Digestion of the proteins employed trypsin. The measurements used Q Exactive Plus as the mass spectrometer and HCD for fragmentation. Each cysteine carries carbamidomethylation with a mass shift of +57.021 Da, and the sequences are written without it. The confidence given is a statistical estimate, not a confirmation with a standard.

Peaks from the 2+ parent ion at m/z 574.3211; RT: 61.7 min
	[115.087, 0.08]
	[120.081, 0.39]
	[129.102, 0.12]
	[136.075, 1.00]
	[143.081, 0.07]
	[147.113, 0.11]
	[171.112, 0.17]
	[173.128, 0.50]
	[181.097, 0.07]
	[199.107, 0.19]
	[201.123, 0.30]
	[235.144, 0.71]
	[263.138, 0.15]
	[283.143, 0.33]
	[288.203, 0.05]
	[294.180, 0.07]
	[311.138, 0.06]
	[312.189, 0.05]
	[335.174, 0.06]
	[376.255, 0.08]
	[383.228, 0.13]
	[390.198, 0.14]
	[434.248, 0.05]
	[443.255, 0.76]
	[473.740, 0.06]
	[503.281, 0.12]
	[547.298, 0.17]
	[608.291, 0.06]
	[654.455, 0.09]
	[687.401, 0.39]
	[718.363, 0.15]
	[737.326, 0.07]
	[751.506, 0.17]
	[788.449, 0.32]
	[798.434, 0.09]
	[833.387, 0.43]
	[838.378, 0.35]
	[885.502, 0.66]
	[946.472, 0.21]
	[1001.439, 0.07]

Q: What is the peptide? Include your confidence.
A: VYPTLAINEK
ID confidence: very high
Not ruled out: nothing close

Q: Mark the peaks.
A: 136.075 [imm(Y)] | 443.255 [y8++] | 235.144 [a2] | 885.502 [y8] | 687.401 [y6] | 788.449 [y7] | 199.107 [internal-PT] | 171.112 [internal-PT-CO] | 263.138 [b2] | 390.198 [y3] | 383.228 [internal-PTLA] | 129.102 [y1-H2O] | 503.281 [y4] | 147.113 [y1] | 181.097 [internal-PT-H2O] | 294.180 [internal-PTL-H2O] | 312.189 [internal-PTL] | 434.248 [y8-H2O++]

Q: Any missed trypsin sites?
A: No missed cleavages.

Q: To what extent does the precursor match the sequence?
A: With a calculated m/z of 574.3215, the error comes to -0.7 ppm.

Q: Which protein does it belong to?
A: Uncharacterized protein (AXG93_4343s1510, A0A176VVR0), residues 630 to 639.